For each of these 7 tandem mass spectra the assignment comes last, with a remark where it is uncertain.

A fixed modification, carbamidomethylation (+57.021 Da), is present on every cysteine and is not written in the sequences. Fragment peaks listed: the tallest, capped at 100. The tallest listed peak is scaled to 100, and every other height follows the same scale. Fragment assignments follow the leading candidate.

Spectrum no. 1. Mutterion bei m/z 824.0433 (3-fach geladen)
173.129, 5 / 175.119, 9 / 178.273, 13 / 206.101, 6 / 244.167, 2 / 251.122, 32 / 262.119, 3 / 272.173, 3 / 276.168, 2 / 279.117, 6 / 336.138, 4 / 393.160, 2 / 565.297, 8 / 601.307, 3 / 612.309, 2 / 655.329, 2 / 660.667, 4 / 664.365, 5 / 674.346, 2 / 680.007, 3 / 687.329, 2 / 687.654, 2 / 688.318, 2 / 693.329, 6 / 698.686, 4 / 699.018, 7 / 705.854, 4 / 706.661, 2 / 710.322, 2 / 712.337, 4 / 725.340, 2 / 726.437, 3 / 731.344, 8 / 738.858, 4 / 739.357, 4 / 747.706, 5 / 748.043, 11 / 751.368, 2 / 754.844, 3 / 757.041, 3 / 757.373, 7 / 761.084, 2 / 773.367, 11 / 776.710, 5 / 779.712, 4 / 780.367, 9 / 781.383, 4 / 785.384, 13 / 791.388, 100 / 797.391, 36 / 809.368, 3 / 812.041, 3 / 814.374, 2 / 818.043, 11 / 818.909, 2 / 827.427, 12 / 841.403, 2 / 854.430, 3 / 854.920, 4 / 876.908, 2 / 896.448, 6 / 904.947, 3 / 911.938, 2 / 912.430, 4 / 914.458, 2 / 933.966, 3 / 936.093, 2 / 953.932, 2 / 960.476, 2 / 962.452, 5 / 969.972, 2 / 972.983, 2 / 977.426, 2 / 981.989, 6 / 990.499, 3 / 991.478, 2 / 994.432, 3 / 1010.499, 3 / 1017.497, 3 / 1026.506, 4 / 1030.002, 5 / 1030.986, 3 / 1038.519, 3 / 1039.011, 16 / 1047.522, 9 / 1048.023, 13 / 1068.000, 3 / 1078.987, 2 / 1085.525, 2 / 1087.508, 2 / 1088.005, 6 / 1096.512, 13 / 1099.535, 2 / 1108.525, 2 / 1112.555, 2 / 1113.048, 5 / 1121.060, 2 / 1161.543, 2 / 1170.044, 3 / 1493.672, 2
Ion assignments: 175.119: y1, 251.122: a2, 262.119: internal-FGG, 276.168: y2, 279.117: b2, 336.138: b3, 393.160: b4, 565.297: y5, 664.365: y6, 705.854: y13-H3PO4(2+), 712.337: y20(3+), 731.344: y21(3+), 738.858: b15(2+), 739.357: b15(2+) iso1, 754.844: y13(2+), 773.367: b16-H3PO4(2+), 780.367: y22(3+), 791.388: precursor-H3PO4(3+), 818.043: precursor-H2O(3+), 827.427: y7, 896.448: y8-H3PO4, 953.932: y17-NH3(2+), 962.452: b10, 990.499: y19-H3PO4(2+), 994.432: y8, 1030.986: y19-NH3(2+), 1047.522: y21-H3PO4(2+), 1048.023: y21-H3PO4(2+) iso1, 1068.000: y20(2+), 1087.508: y21-H2O(2+), 1088.005: y21-NH3(2+), 1096.512: y21(2+), 1121.060: y22-H3PO4(2+), 1161.543: y22-NH3(2+), 1170.044: y22(2+)
Leading candidate: MFGGPGTASRPSSSRS(ph)YVTTSTR, medium, 70% / MFGGPGTASRPS(ph)SSRSYVTTSTR, very low, 10% / MFGGPGTASRPSSS(ph)RSYVTTSTR, very low, 10% / MFGGPGTASRPSS(ph)SRSYVTTSTR, very low, 5%
Precursor neutral mass: 2469.108 Da

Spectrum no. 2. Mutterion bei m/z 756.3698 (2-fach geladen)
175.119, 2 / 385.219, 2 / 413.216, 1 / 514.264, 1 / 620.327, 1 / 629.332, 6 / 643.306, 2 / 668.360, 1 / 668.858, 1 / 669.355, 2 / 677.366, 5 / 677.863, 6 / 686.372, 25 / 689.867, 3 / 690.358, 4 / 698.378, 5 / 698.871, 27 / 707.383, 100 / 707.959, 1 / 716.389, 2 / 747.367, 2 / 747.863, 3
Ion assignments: none made
Leading candidate: unknown
Precursor neutral mass: 1510.725 Da

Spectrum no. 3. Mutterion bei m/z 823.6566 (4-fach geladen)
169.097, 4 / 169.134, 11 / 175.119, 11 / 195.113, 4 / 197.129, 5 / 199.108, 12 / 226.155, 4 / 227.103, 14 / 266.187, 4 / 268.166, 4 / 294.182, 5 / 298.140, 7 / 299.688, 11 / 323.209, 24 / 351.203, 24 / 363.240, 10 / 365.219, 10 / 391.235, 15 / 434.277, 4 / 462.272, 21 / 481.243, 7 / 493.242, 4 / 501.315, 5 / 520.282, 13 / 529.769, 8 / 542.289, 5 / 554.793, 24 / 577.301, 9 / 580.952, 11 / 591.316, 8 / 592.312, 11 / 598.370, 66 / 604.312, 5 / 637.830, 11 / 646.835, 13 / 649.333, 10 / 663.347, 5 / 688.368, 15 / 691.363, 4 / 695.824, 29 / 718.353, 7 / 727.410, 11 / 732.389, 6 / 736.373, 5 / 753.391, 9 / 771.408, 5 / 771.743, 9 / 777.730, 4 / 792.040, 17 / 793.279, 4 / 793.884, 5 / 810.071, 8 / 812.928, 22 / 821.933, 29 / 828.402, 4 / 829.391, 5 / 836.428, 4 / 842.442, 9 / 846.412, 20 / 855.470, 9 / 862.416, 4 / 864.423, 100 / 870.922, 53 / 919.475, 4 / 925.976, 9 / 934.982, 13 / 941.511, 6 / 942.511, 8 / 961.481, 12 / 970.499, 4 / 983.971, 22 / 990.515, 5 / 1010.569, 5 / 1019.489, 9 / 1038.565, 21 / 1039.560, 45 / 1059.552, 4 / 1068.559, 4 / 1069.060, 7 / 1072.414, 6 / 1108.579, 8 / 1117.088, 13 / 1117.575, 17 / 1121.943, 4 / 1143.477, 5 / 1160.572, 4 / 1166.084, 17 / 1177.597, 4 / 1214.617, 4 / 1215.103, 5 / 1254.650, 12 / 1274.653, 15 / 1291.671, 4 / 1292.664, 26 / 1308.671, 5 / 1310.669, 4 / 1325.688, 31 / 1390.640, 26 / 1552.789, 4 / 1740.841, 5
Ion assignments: 169.097: internal-AP, 169.134: internal-PV-CO, 175.119: y1, 195.113: internal-PP, 197.129: internal-PV, 199.108: internal-PT, 227.103: internal-PE, 268.166: internal-PVA, 294.182: internal-PPV, 298.140: internal-APE, 299.688: y5(2+), 351.203: internal-PGPV, 365.219: internal-PPVA, 391.235: internal-PPPV, 462.272: internal-PPPVA, 481.243: b10(2+), 493.242: b5, 501.315: y4, 520.282: y9(2+), 529.769: b11(2+), 554.793: y10-H3PO4(2+), 577.301: internal-PEPGPV, 580.952: y16(3+), 591.316: internal-PPVAPE, 592.312: b6, 598.370: y5, 646.835: y12-H3PO4(2+), 649.333: b7, 663.347: b14(2+), 695.824: y12(2+), 718.353: b8-H2O, 727.410: y6, 793.884: y14(2+), 810.071: y23(3+), 821.933: y16-H3PO4(2+), 836.428: a9, 846.412: b9-H2O, 855.470: y7, 862.416: y16-NH3(2+), 864.423: b9, 870.922: y16(2+), 934.982: y18-H3PO4(2+), 942.511: y8, 961.481: b10, 970.499: y19-H3PO4(2+), 983.971: y18(2+), 1019.489: y19(2+), 1039.560: y9, 1068.559: y21-H3PO4(2+), 1069.060: y21-H3PO4(2+) iso1, 1108.579: y10-H3PO4, 1117.088: y22-H3PO4(2+), 1117.575: y22-H3PO4(2+) iso1, 1166.084: y22(2+), 1254.650: b13, 1292.664: y12-H3PO4, 1308.671: b14-NH3, 1325.688: b14, 1390.640: y12, 1740.841: y16
Leading candidate: KYGGSVGSQPPPVAPEPGPVPSS(ph)PSQEPPTKR, high, 98%
Precursor mass error: +0.0 ppm | Matched intensity: 75% | Precursor neutral mass: 3290.597 Da | Stretches of unproven order: K1-S5, S8-Q9, P12-V13, P15-E16, P17-G18, P19-V20, P21-S23, P29-K31

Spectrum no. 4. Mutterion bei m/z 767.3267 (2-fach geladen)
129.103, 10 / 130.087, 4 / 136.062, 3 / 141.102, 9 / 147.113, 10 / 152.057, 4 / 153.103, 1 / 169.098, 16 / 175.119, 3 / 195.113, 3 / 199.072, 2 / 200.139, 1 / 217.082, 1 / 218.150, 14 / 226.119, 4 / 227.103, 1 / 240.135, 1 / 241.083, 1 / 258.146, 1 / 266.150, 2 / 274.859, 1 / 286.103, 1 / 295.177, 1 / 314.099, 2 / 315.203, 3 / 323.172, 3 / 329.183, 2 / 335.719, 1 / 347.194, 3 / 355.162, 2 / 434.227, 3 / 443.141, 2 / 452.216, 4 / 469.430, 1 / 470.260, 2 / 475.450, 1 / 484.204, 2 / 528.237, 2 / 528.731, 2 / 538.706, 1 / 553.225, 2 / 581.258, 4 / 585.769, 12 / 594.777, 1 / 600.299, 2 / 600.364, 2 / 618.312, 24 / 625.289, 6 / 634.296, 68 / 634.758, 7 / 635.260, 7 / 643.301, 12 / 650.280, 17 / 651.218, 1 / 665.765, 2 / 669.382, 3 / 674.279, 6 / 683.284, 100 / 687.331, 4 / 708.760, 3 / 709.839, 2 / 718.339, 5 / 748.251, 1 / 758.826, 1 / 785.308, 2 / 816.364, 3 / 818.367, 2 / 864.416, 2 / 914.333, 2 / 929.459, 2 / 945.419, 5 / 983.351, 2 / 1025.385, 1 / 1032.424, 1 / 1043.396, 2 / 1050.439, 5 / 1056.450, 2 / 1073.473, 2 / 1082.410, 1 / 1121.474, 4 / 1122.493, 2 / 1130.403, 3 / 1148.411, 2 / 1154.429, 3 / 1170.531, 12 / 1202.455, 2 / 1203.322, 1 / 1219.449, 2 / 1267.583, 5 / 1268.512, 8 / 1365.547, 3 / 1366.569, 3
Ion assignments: 129.103: y1-H2O, 130.087: y1-NH3, 141.102: a2, 147.113: y1, 169.098: b2, 195.113: internal-PP, 199.072: internal-SE-H2O, 200.139: y2-H2O, 217.082: internal-SE, 218.150: y2, 226.119: internal-PQ, 266.150: b3, 323.172: internal-PPQ, 329.183: y3-H2O, 347.194: y3, 355.162: internal-PQE, 434.227: y4, 452.216: internal-PPQE, 484.204: internal-PQEE, 581.258: internal-PPQEE, 585.769: y11-H3PO4(2+), 600.299: y6-H2O, 618.312: y6, 634.296: y12-H3PO4(2+), 634.758: y11(2+), 635.260: y11(2+) iso1, 674.279: y12-H2O(2+), 683.284: y12(2+), 687.331: y7-H3PO4, 718.339: precursor-H3PO4(2+), 748.251: internal-PPQEES(ph), 785.308: y7, 818.367: b8-H3PO4, 945.419: y9-H3PO4, 1025.385: y9-H2O, 1043.396: y9, 1073.473: y10-H3PO4, 1082.410: b10-H2O, 1154.429: y10-NH3, 1170.531: y11-H3PO4, 1267.583: y12-H3PO4, 1268.512: y11, 1365.547: y12, 1366.569: y12 iso1
Leading candidate: PAPPQEES(ph)PSSEAK, high, 99%
Precursor mass error: -0.5 ppm | Matched intensity: 76% | Precursor neutral mass: 1532.639 Da | Stretches of unproven order: P1-A2, P4-Q5, P9-S10

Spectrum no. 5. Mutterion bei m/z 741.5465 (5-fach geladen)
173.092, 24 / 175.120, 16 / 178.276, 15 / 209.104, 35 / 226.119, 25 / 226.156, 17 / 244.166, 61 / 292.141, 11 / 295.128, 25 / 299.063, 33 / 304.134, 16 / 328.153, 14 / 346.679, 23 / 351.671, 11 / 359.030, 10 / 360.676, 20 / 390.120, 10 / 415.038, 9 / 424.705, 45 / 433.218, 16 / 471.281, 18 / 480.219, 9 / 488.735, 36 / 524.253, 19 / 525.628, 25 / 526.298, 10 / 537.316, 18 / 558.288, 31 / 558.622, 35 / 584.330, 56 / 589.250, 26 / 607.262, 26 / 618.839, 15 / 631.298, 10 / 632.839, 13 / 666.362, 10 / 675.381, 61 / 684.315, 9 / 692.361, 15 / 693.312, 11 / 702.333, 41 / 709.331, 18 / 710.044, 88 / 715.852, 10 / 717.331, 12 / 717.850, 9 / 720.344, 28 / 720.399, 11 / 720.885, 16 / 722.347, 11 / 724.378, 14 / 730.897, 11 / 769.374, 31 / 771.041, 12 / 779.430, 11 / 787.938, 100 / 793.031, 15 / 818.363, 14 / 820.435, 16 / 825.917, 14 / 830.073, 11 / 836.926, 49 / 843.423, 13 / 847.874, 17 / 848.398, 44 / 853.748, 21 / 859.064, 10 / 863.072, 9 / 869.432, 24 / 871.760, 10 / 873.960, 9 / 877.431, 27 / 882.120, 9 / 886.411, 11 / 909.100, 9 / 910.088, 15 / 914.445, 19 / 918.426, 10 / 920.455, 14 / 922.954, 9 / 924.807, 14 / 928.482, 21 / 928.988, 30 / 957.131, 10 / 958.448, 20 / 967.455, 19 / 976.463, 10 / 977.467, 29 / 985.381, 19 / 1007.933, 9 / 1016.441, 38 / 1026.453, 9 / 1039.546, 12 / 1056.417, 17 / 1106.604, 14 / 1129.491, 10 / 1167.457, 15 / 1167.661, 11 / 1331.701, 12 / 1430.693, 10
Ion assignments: none made
Leading candidate: no reliable match
Precursor neutral mass: 3702.696 Da

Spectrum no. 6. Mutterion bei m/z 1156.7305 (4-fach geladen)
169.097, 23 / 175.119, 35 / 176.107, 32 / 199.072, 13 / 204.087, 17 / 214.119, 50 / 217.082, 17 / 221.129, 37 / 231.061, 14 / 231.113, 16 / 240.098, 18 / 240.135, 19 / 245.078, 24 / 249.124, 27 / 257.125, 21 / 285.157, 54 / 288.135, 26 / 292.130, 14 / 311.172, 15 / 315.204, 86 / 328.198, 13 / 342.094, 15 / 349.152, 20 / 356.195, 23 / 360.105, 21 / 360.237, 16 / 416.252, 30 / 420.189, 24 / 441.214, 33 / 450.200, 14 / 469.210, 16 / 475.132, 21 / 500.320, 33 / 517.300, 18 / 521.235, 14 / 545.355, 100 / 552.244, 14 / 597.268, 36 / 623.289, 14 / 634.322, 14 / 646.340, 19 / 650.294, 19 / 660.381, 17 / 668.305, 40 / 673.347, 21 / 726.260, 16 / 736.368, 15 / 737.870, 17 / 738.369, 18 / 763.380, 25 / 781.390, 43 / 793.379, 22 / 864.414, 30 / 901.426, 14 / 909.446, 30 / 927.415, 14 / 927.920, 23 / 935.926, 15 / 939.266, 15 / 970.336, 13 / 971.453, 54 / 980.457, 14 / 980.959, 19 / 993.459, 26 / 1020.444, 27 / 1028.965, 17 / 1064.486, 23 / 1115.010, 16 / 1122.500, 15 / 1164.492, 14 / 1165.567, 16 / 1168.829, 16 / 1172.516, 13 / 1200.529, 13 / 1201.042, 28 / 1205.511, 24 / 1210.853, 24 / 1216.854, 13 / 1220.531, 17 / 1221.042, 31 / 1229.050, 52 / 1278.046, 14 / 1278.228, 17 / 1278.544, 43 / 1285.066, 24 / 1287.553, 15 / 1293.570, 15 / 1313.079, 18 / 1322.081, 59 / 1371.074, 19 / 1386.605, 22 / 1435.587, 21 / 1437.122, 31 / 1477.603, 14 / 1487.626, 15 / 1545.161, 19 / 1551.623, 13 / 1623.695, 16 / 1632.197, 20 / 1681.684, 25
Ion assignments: none made
Leading candidate: unassigned
Precursor neutral mass: 4622.893 Da

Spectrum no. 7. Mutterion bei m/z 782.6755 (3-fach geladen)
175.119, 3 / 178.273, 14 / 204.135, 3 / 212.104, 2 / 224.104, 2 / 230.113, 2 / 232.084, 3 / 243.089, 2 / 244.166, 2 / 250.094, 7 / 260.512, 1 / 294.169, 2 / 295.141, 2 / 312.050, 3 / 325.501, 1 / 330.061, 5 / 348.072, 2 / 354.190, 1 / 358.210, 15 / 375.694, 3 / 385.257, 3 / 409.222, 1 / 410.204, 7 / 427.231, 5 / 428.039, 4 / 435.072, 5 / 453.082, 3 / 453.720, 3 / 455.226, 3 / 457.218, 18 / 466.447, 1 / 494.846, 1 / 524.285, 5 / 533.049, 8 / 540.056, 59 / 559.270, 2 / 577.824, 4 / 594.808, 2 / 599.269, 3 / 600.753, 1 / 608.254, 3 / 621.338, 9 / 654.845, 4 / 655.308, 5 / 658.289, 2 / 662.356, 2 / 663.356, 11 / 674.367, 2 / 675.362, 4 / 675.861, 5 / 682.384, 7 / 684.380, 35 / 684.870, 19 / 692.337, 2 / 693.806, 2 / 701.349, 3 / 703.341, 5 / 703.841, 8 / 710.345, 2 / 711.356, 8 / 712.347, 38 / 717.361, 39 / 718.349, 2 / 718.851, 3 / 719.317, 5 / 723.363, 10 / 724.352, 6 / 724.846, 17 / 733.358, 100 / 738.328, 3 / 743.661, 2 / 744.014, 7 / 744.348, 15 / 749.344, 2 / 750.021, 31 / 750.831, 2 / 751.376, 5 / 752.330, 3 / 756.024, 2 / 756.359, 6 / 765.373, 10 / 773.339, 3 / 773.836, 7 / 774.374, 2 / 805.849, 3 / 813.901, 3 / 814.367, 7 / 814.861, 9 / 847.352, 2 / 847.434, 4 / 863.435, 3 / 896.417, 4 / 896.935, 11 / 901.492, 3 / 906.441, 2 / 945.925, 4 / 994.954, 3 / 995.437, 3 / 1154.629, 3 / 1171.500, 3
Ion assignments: 204.135: y2, 212.104: internal-PGG, 358.210: y4, 375.694: b6(2+), 410.204: b7-H2O(2+), 427.231: y5-H3PO4, 453.720: b8-H3PO4(2+), 457.218: b4, 524.285: y6-H3PO4, 559.270: b10-H3PO4(2+), 608.254: b10(2+), 621.338: y7-H3PO4, 701.349: b13-H3PO4(2+), 719.317: y7, 733.358: b6-NH3, 750.021: precursor-H3PO4(3+), 765.373: b14-H3PO4(2+), 805.849: b14-NH3(2+), 813.901: b15-H3PO4(2+), 814.367: b14(2+), 814.861: b14(2+) iso1, 863.435: y9-H3PO4, 896.417: y17-H3PO4(2+), 906.441: b8-H3PO4, 945.925: b17-H3PO4(2+)
Leading candidate: NRADHRSS(ph)PNVANQPPS(ph)PGGK, low, 50% / NRADHRS(ph)SPNVANQPPS(ph)PGGK, low, 50%
Precursor neutral mass: 2345.005 Da

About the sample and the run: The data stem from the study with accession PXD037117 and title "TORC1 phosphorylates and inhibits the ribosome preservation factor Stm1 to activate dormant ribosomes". Species in the dataset: Saccharomyces cerevisiae and Homo sapiens. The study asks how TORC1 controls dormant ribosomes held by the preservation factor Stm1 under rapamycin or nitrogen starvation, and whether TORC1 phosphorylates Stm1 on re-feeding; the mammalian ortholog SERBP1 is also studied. Which instrument? Orbitrap Fusion Lumos.